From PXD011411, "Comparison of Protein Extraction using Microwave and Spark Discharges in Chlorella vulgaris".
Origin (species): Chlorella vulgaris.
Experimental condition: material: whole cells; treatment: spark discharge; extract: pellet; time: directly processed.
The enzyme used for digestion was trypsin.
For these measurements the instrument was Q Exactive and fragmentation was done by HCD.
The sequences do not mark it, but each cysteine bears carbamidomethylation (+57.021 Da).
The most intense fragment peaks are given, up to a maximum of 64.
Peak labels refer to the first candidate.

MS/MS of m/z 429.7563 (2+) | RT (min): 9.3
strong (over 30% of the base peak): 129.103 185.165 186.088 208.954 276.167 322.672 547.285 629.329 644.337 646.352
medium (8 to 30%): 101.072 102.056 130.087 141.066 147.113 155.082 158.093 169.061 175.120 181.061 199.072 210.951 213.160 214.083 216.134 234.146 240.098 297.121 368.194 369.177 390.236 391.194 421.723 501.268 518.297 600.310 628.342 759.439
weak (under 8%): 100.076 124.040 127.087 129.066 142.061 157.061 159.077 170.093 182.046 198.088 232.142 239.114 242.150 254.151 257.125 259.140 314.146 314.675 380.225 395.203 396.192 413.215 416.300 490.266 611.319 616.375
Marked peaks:
- 147.113: y1 +K
- 234.146: y2 +S
- 390.236: y4 +GV
- 518.297: y5 +Q
- 646.352: y6 +Q
- 759.439: y7 +I
- 380.225: y7++
- 213.160: b2 +VI
- 129.103: y1-H2O
- 130.087: y1-NH3
- 216.134: y2-H2O
- 501.268: y5-NH3
- 628.342: y6-H2O
- 629.329: y6-NH3
- 314.675: y6-H2O++
- 185.165: a2
- 314.146: int(QQG)
- 413.215: int(QQGV)
- 101.072: immonium Q
Plausible peptides:
1) VIQQGVSK | almost certain
Modified residues: none; Chemical formula: C37H67N11O12; Calculated monoisotopic mass: 857.4971 Da; Precursor mass error: +1.1 ppm; Explained intensity: 42%; Bonds covered: 6 of 7; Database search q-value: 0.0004; Protein's organism: Chlorella vulgaris